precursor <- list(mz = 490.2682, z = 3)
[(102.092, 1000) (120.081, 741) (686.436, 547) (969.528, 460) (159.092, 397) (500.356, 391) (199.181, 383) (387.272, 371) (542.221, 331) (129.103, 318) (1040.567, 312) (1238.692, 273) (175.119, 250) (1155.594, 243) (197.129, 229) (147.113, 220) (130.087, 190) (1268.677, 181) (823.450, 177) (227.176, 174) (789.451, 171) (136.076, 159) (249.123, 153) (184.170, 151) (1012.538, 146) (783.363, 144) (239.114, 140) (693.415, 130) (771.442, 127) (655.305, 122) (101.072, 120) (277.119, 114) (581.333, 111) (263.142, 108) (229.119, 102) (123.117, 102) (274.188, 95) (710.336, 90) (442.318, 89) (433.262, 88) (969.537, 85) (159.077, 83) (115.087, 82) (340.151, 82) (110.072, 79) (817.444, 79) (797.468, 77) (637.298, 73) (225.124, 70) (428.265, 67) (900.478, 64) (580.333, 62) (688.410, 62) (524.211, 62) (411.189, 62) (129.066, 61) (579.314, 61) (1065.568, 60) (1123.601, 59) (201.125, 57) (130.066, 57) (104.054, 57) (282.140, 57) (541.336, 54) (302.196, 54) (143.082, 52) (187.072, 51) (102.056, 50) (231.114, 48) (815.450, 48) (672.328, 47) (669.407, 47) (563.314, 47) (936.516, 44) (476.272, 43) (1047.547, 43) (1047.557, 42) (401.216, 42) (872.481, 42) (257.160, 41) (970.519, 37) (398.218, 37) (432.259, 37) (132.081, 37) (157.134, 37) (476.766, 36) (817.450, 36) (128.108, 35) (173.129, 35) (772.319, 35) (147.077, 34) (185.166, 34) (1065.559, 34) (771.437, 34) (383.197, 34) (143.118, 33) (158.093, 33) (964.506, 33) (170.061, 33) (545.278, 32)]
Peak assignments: 175.119 y1+ +R; 274.188 y2+ +V; 387.272 y3+ +L; 500.356 y4+ +L; 686.436 y5+ +W; 239.114 b2+ +TH; 542.221 b5+ +STD; 655.305 b6+ +L; 783.363 b7+ +Q; 158.093 y1-NH3+; 257.160 y2-NH3+; 669.407 y5-NH3+; 797.468 y6-NH3+; 524.211 b5-H2O+; 637.298 b6-H2O+; 101.072 Q immonium; 110.072 H immonium; 159.092 W immonium
First choice: THSTDLQWLLVR
How sure: 99%
Formula: C66H105N19O19 | Matched intensity: 26% | Bond coverage: 8 of 11 | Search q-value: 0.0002 | Protein match: 60S ribosomal protein L28, putative (Tb11.02.4050, Q385E9) | Location: 2-13 | Neutral mass: 1467.783 Da | Order not fixed by the main ion series: T1-H2, S3-D5

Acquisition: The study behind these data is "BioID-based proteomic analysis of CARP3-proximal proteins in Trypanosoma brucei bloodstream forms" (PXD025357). Sample source (organism): Trypanosoma brucei. Sample details: material: cells; time: bloodstream form. Digestion enzyme: trypsin. MS instrument: Q Exactive. The peak lists were processed by MaxQuant, which moves fragments of known charge to their 1+ m/z.